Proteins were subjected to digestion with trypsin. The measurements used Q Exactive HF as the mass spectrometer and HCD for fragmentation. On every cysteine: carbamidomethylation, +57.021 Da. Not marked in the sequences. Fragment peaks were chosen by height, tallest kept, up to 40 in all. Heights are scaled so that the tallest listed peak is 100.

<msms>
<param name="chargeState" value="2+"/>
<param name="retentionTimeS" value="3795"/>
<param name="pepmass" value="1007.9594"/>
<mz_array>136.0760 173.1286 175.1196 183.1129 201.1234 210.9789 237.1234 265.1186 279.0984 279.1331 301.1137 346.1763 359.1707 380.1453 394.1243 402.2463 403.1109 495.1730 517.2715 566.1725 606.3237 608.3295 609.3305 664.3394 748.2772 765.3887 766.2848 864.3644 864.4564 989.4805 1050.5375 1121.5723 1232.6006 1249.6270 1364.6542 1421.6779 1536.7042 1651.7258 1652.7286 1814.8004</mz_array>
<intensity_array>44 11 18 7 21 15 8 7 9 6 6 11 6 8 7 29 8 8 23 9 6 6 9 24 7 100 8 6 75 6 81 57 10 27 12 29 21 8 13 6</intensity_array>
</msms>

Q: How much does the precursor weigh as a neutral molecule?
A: 2013.904 Da, i.e. (m/z − 1.00728) × 2.

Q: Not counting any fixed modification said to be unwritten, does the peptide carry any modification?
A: None to report.

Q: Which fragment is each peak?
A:
175.1196	y1 +R
402.2463	y3 +QV
517.2715	y4 +D
664.3394	y5 +F
765.3887	y6 +T
864.4564	y7 +V
1050.5375	y8 +W
1121.5723	y9 +A
1249.6270	y10 +Q
1364.6542	y11 +D
1421.6779	y12 +G
1536.7042	y13 +D
1651.7258	y14 +D
1814.8004	y15 +Y
201.1234	b2 +VT
766.2848	b7
1232.6006	y10-NH3
183.1129	b2-H2O
346.1763	b3-H2O
748.2772	b7-H2O
173.1286	a2
237.1234	int. TY-CO
265.1186	int. TY
279.0984	int. YD
301.1137	int. GDQ
380.1453	int. TYD
394.1243	int. YDD
403.1109	int. DDGD
495.1730	int. TYDD
136.0760	imm(Y)
1652.7286	y14 M+1

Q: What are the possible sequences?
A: VTYDDGDQAWVTFDQVR [almost certain, 99%]

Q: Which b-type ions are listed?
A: b2 and b7.

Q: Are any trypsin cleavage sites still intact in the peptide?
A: No.

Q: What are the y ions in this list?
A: y1, y3, y4, y5, y6, y7, y8, y9, y10, y11, y12, y13, y14 and y15.